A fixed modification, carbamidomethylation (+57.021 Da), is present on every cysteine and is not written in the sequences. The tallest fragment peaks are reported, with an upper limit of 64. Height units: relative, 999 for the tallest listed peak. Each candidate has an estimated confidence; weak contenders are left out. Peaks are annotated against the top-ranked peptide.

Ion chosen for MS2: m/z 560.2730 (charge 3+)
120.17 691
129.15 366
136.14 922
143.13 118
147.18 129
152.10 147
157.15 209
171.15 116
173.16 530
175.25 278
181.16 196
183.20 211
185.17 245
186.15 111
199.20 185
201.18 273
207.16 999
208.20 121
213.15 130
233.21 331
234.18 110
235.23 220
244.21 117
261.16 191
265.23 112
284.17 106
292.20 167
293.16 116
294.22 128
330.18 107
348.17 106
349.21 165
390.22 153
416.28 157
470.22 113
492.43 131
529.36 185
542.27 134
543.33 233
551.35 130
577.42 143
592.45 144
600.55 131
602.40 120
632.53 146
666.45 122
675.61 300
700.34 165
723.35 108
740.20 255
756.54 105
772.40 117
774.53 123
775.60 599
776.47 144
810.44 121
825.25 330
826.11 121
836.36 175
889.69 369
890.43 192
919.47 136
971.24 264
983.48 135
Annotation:
207.16 → a2
136.14 → imm Y
120.17 → imm F
129.15 → y1-18
235.23 → b2
836.36 → y7
577.42 → y10^2
983.48 → y8
492.43 → y8^2
551.35 → y4
147.18 → y1
294.22 → y2
666.45 → y5
723.35 → y12^2
Best match: SFYQGLFGLDKEM[+15.9949]K
Reliability: highly likely
Mods: oxidation on M13
Chemical formula: C77H115N17O23S
Bonds covered: 8 of 13
Source protein: Glutathione-binding protein GsiB (gsiB, Q8X6V9)
Protein positions: 57-70
Species: Escherichia coli
Precursor neutral mass: 1677.797 Da
Stretches of unproven order: S1-F2, Y3-Q4, G5-L6, G8-L9, K11-E12

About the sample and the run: Taxon: Escherichia coli. Sample details: material: cell pellet; medium: Mueller-Hinton II broth; time: overnight culture. Proteolysis: trypsin. Measured on Orbitrap Fusion Lumos (HCD). Fragment tolerance: 0.5 m/z.